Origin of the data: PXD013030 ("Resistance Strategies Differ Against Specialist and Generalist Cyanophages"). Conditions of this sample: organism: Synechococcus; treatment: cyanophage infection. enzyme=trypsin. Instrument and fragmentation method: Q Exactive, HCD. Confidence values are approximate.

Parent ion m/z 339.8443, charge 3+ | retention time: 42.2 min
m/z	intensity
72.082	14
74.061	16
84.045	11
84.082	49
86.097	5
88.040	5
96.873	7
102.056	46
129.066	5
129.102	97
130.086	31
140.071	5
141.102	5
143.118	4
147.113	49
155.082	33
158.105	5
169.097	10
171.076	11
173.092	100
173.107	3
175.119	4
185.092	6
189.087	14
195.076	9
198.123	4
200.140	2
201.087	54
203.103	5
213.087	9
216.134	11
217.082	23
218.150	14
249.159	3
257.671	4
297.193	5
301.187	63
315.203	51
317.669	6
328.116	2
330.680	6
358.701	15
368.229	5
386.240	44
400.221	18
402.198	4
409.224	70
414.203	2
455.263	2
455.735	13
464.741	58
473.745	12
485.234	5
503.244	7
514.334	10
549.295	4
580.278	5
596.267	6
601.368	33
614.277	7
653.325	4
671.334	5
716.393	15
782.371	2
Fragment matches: a2 at 173.092, y1-H2O at 129.102, y8++ at 409.224, y6++ at 301.187, y9-H2O++ at 464.741, b2 at 201.087, y3 at 315.203, imm(K-NH3) at 84.082, y1 at 147.113, imm(E) at 102.056, y4 at 386.240, y6 at 601.368, y1-NH3 at 130.086, int TD at 217.082, y8-H2O++ at 400.221, y1++ at 74.061, y7++ at 358.701, y7 at 716.393, int TD-CO at 189.087, y2 at 218.150, y9++ at 473.745, int SK at 216.134, imm(E-H2O) at 84.045, y5 at 514.334, int AP at 169.097, b6-H2O at 614.277, y4-H2O at 368.229, y3-H2O at 297.193, int AP-CO at 141.102, imm(D) at 88.040, y3++ at 158.105, int SK-H2O at 198.123, y5++ at 257.671, int DSKA at 402.198, y5-NH3++ at 249.159, b8-H2O at 782.371, y2-H2O at 200.140
Sequences that fit:
1. AETDSKAPAK, secure
Mods: none
Share of listed intensity explained: 84%
Backbone bonds with an ion: 9 of 9
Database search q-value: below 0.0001
Precursor neutral mass: 1016.511 Da